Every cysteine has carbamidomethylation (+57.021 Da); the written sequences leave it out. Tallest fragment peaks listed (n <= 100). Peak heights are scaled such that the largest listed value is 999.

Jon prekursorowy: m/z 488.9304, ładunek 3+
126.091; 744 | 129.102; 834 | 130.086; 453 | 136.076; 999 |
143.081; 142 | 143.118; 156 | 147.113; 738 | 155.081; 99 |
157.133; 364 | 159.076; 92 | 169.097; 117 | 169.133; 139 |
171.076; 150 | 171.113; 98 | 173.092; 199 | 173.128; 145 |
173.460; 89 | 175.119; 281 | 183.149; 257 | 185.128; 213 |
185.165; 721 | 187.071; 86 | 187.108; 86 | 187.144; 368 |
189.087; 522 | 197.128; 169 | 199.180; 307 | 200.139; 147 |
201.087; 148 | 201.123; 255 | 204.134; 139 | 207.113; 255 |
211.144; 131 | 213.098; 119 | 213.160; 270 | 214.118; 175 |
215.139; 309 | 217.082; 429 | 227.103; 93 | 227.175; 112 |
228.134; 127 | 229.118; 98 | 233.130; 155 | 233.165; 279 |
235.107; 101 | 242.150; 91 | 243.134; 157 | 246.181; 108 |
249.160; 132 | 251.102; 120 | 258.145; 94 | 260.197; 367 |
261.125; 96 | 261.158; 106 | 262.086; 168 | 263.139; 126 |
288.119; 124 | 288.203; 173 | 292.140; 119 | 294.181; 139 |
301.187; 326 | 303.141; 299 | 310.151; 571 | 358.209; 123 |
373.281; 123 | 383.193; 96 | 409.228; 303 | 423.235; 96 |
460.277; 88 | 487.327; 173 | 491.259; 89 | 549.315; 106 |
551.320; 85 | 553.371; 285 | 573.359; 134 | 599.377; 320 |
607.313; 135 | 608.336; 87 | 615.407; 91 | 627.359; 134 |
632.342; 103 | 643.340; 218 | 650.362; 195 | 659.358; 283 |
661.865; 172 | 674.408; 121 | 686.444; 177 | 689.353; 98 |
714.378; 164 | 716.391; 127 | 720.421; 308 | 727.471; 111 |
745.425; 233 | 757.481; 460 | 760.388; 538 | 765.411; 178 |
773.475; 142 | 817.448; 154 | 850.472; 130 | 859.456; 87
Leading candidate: FSEM[Oxidation]NLKPEILK
Assignment confidence: 0.99
PTMs: oxidation on M4; Calculated mass: 1463.7694 Da; Mass error: -0.0 ppm; Share of listed intensity explained: 19%; Residues whose order the peaks leave open: M4-L6, P8-E9
What each peak is: 147.113 y1; 260.197 y2; 373.281 y3; 187.144 y3(2+); 599.377 y5; 727.471 y6; 551.320 y9(2+); 659.358 y11(2+); 235.107 b2; 129.102 y1-H2O; 130.086 y1-NH3; 627.359 y11-CH4SO(2+); 207.113 a2

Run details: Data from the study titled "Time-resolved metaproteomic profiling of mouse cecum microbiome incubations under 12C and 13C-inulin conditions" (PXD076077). Protein digestion was performed with trypsin. Mass spectrometer Orbitrap Fusion, fragmentation HCD.